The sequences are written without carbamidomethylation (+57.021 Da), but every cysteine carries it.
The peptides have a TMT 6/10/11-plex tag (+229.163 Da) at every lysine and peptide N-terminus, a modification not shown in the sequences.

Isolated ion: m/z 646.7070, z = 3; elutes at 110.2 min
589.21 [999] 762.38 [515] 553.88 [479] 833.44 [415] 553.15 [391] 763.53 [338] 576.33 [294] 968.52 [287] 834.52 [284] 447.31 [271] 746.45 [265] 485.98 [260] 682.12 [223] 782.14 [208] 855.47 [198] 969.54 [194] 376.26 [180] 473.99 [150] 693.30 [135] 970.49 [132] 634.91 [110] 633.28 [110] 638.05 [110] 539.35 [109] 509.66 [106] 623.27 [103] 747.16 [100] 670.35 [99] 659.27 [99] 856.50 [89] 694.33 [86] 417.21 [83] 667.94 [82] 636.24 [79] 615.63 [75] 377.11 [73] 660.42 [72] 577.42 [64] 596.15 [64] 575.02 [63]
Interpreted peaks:
ion	m/z
b9^2	589.21
y4	762.38
y5	833.44
b8^2	553.15
y3	576.33
b7	968.52
y5 iso1	834.52
y2	447.31
b11^2	746.45
y6^2	485.98
b10^2	682.12
b12^2	782.14
b6	855.47
b7 iso1	969.54
y1	376.26
b4	659.27
b6 iso1	856.50
y5^2	417.21
y3 iso1	577.42
Candidate sequences: {"IANMPVIHAWEAK": "99%"}
Mods: only the fixed ones; Molecular formula: C84[13C]8H146N20[15N]2O21S; Calculated mass: 1937.0963 Da; Error: +1.5 ppm; Cleavages seen: 8 of 12; Protein match: NAD(P) transhydrogenase, mitochondrial (PAPYR_8461, B0F474); Observed mass: 1937.099 Da; Peptide ends: one end was not made by the enzyme

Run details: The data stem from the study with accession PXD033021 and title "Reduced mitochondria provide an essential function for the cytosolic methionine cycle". The sample is from Paratrimastix pyriformis. The enzyme used for digestion was trypsin. Fragment spectra were generated by CID and measured on Orbitrap Fusion. Fragment m/z values are accurate only to about 0.5.